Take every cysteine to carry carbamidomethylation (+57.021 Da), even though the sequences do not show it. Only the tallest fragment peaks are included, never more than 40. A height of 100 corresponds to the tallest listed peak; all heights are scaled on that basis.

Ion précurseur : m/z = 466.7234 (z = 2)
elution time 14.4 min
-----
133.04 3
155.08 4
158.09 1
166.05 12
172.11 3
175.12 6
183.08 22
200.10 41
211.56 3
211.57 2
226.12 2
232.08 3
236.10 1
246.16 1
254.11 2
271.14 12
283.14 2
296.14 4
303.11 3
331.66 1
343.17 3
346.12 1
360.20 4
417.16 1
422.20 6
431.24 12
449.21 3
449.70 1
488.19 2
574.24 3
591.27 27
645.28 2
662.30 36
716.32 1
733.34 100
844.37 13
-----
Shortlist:
1. AQAACANAR [99%]
Modifications: only the fixed ones; Chemical formula: C35H61N15O13S; Calculated mass: 931.4294 Da; Mass error: +3.1 ppm; Explained intensity: 89%; Cleavages seen: 7 of 8; Order not shown by the fragments: A1-Q2
Interpreted peaks: y1 = 175.12, y2 = 246.16, y3 = 360.20, y4 = 431.24, y5 = 591.27, y5 2+ = 296.14, y6 = 662.30, y6 2+ = 331.66, y7 = 733.34, b2 = 200.10, b3 = 271.14, y1-NH3 = 158.09, y3-NH3 = 343.17, y5-NH3 = 574.24, y6-NH3 = 645.28, y7-NH3 = 716.32, y8-NH3 = 844.37, b2-NH3 = 183.08, b3-NH3 = 254.11, a2 = 172.11, internal AC = 232.08, internal AAC = 303.11, internal CAN = 346.12, internal ACAN = 417.16, imm. C(cam) = 133.04

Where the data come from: Sample organism: Homo sapiens. Experimental condition: material: stimulated saliva; extract: LysC and trypsin digest; method: nano-LC C18 reversed phase, Q Exactive HF, top12 DDA HCD. Digestion was done with trypsin. Ions fragmented via HCD.